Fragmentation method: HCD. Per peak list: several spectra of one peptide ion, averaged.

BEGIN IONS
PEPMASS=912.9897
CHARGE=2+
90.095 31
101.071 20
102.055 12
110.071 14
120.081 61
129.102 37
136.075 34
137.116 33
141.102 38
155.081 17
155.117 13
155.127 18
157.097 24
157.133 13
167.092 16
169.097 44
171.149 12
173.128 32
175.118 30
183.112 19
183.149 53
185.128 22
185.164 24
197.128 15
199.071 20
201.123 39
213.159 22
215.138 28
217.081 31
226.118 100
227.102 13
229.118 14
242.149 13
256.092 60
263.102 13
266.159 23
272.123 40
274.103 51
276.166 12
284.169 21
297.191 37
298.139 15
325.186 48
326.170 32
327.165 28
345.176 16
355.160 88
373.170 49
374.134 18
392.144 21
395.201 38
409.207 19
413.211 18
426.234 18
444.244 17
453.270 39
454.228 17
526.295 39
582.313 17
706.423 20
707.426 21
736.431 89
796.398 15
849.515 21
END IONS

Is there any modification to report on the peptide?
Yes. On the peptide: a heavy SILAC label on K16.

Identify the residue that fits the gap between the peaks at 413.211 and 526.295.
Delta = 113.084; match: leucine or isoleucine (L/I) (residue mass 113.084).

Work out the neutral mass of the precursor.
From (m/z − 1.00728) × 2 we get 1823.965 Da.

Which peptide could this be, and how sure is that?
VGDTVIEFDLPLLEEK[Label:13C(6)15N(2)] - firm, 99%

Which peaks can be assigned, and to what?
  102.06 imm. E
  120.08 imm. F
  129.10 a2
  137.12 y1-H2O
  155.13 y1
  157.10 b2
  256.09 int(GDT-H2O)
  266.16 y2-H2O
  272.12 b3
  274.10 int(GDT)
  284.17 y2
  326.17 int(DLP)
  345.18 a4
  355.16 b4-H2O
  373.17 b4
  374.13 int(EFD-H2O)
  392.14 int(EFD)
  395.20 y3-H2O
  413.21 y3
  453.27 int(PLLE)
  454.23 b5-H2O
  526.30 y4
  582.31 int(PLLEE)
  736.43 y6
  849.52 y7

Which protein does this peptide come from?
PTS system glucose-specific EIIA component (crr, P69783), residues 116 to 131.

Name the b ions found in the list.
b2, b3 and b4.

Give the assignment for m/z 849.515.
The ion at m/z 849.515 is y7, corresponding to the last 7 residues (LPLLEEK), charge 1+.

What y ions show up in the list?
y1, y2, y3, y4, y6 and y7.